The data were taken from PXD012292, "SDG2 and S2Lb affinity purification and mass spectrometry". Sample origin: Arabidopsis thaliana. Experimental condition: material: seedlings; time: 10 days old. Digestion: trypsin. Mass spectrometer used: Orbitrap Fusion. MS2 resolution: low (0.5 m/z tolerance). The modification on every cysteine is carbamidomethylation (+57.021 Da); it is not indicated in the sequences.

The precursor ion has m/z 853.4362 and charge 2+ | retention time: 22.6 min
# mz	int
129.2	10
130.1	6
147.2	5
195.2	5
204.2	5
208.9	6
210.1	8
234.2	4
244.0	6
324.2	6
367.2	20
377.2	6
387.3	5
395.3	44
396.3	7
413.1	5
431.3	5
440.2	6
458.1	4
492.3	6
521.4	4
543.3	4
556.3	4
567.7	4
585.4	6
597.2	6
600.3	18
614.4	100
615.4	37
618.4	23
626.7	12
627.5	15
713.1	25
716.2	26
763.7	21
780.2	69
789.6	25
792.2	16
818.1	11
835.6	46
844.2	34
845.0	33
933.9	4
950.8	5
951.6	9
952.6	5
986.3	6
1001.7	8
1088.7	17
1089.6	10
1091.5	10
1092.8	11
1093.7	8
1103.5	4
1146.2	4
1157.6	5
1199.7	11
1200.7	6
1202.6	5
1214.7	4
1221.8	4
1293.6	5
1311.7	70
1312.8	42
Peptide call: ASVHPGGVFVHPSGTEK 0.99
Modified residues: none
Formula: C76H116N22O23
Mass error: -0.3 ppm
Fragment ions:
  1311.7 y13
  395.3 b4
  1312.8 y13 isotope
  844.2 p-H2O++
  716.2 b15++ or y14-H2O++
  618.4 y6
  367.2 a4
  600.3 y6-H2O
  1088.7 b11
  818.1 y16++
  1089.6 b11 isotope
  129.2 y1-H2O
  951.6 b10
  1001.7 y9
  396.3 b4 isotope
  492.3 b5
  952.6 b10 isotope
  147.2 y1
  1293.6 y13-H2O
  1214.7 y12